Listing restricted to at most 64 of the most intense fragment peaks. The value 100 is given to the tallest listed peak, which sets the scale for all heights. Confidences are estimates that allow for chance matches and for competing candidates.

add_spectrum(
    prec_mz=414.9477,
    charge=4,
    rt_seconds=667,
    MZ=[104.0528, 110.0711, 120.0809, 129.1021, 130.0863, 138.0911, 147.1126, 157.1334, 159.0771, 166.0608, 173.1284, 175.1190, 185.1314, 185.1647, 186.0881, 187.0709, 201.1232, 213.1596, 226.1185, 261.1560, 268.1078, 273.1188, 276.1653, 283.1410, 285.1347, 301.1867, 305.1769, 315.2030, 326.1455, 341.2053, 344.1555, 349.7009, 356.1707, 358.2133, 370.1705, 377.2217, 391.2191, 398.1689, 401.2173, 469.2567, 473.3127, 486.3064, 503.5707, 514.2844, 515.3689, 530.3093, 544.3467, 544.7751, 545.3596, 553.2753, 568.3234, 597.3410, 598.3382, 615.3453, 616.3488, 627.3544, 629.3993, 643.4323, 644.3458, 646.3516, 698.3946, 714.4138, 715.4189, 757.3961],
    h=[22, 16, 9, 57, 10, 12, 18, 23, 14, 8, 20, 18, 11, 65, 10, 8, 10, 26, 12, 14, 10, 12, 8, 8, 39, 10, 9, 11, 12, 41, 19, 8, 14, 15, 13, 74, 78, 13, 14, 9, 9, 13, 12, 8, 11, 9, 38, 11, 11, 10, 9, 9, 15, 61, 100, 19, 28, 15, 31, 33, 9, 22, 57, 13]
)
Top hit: MWNHLDRQGGGSGGGK
Estimated confidence: low
Peak annotations:
ion	m/z
y1-H2O	129.1021
imm. M	104.0528
y9-NH3 2+	344.1555
y1	147.1126
imm. H	110.0711
y3	261.1560
y12 2+	544.7751
y1-NH3	130.0863
Probable second peptide in the scan: FHALVNK, charge 2, m/z 414.74; its peaks: b2 285.1347, b3 356.1707, b4 469.2567, y5 544.3467, b5 568.3234

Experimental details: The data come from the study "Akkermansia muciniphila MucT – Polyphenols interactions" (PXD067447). organism=Akkermansia muciniphila ATCC BAA-835. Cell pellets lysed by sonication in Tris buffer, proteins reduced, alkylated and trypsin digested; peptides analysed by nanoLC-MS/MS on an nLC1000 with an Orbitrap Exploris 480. Conditions of this sample: strain: MucT (ATCC BAA-835); material: cells; medium: basal medium; treatment: vehicle control; time: 21 h. Protein digestion was performed with trypsin. Fragmentation was carried out by HCD, with Orbitrap Exploris 480 as the instrument.